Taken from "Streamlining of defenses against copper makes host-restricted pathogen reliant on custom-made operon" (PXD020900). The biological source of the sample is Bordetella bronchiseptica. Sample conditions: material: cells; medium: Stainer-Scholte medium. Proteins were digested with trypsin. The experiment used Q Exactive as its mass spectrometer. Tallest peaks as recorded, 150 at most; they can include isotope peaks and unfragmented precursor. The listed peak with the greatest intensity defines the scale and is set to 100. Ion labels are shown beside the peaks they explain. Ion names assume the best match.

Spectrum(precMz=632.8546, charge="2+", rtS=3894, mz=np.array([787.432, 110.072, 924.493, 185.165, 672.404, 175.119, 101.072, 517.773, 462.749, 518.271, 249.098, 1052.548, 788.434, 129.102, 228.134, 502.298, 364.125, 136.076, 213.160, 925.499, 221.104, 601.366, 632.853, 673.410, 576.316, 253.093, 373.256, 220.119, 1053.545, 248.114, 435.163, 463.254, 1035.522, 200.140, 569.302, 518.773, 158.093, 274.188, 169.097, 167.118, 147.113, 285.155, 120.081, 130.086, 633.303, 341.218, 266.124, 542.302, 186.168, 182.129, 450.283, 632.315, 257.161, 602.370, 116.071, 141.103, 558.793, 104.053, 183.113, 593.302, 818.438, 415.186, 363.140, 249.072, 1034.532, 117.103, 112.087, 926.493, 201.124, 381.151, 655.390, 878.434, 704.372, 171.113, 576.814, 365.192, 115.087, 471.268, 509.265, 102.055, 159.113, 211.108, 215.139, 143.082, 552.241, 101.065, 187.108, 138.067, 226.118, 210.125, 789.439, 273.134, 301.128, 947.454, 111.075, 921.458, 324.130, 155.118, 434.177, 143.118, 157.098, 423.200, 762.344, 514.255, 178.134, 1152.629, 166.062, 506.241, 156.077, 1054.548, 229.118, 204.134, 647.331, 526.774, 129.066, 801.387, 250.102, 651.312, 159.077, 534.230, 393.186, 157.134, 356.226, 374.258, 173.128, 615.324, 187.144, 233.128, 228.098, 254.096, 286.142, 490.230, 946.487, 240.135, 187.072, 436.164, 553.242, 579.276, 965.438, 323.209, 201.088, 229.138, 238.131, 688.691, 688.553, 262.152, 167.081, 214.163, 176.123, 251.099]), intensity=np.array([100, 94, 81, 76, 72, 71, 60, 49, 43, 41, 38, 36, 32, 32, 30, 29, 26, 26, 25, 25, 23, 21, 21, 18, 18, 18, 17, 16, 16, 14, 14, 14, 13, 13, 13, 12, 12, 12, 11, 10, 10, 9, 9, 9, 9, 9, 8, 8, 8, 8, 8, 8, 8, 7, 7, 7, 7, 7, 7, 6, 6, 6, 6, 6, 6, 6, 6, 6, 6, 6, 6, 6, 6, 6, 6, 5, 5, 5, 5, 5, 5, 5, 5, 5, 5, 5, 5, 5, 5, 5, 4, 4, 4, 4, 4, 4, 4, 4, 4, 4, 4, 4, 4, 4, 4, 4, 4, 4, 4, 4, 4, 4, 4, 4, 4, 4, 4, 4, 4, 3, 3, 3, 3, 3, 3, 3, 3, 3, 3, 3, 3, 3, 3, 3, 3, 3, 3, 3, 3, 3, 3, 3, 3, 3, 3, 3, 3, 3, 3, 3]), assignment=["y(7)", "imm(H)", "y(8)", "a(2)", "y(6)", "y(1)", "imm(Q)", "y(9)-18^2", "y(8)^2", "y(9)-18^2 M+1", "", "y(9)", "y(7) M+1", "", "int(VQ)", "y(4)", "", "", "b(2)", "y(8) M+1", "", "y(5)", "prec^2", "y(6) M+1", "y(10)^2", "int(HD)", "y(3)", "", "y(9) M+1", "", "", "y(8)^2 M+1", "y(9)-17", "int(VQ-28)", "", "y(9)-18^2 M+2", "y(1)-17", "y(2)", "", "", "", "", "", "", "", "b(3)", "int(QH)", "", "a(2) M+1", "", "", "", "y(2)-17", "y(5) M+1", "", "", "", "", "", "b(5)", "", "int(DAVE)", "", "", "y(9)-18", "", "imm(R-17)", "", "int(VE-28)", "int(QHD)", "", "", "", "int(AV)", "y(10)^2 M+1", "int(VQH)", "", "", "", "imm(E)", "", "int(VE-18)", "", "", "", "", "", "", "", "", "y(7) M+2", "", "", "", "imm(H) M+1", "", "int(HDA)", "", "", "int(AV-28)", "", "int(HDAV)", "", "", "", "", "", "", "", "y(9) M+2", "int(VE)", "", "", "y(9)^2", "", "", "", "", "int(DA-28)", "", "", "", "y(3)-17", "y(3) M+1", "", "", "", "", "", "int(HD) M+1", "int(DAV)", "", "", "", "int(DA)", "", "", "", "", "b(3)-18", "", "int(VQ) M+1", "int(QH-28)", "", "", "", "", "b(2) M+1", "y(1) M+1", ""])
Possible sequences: {"IVQHDAVEVVR": "99%"}
Mods: none; Elemental formula: C55H93N17O17; Precursor error: +0.9 ppm; Explained intensity: 68%; Backbone bonds with an ion: 10 of 10; Protein match: tRNA (guanine-N(7)-)-methyltransferase (trmB, Q7WQ22); Position in protein: 135-145; Protein's organism: Bordetella bronchiseptica; Measured neutral mass: 1263.695 Da